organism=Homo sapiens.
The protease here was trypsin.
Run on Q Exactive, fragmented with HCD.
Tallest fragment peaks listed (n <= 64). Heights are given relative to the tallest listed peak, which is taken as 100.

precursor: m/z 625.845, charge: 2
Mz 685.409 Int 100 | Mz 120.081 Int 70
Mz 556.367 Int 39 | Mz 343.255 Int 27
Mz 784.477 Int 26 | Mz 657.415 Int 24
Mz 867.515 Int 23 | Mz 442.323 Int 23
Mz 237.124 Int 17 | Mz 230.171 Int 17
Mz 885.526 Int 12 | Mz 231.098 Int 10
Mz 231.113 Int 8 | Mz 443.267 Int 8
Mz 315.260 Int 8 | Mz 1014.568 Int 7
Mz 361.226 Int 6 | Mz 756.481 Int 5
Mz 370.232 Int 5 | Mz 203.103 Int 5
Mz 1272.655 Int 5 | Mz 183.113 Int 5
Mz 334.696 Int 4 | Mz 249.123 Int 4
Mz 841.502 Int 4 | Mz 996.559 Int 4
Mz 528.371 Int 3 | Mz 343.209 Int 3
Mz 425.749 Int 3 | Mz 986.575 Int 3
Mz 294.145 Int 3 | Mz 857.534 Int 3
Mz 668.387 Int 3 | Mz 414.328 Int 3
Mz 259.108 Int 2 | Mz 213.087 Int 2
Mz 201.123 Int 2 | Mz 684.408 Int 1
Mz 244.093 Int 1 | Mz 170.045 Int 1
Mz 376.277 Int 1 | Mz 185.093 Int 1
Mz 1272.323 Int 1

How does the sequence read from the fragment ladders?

Given a precursor m/z of 625.845 and a charge of 2+, the neutral mass equals 1249.675 Da.

b ladder, read from the N-terminal end, beginning with a proton (1.007):
b1 343.255: +342.248 = L/I with the terminal +229.16
b2 442.323: +99.068 = V
b3 556.367: +114.044 = N
b4 685.409: +129.042 = E
b5 784.477: +99.068 = V
b6 885.526: +101.049 = T
b7 1014.568: +129.042 = E
The whole peptide (MH+ - H2O) lies 218.10 above the last b ion, matching a gap consistent with A + F

These steps get as far as (tmt)-LVNEVTE[218.10 Da], leaving the gaps open. I and L are not distinguished.

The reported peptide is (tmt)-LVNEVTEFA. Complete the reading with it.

The gap of 218.10 is FA, calculated 218.106.
Whole peptide: calculated 1249.676 Da, measured 1249.675.

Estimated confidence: secure
Peaks accounted for: [(237.124, "y2+"), (343.255, "b1+"), (442.323, "b2+"), (556.367, "b3+"), (685.409, "b4+"), (784.477, "b5+"), (885.526, "b6+"), (1014.568, "b7+"), (668.387, "b4-NH3+"), (867.515, "b6-H2O+"), (996.559, "b7-H2O+"), (315.260, "a1+"), (414.328, "a2+"), (528.371, "a3+"), (657.415, "a4+"), (756.481, "a5+"), (857.534, "a6+"), (986.575, "a7+"), (183.113, "int VT-H2O"), (201.123, "int VT"), (203.103, "int TE-CO"), (213.087, "int TE-H2O"), (231.098, "int TE"), (244.093, "int NE"), (120.081, "imm. F"), (230.171, "whole tag")]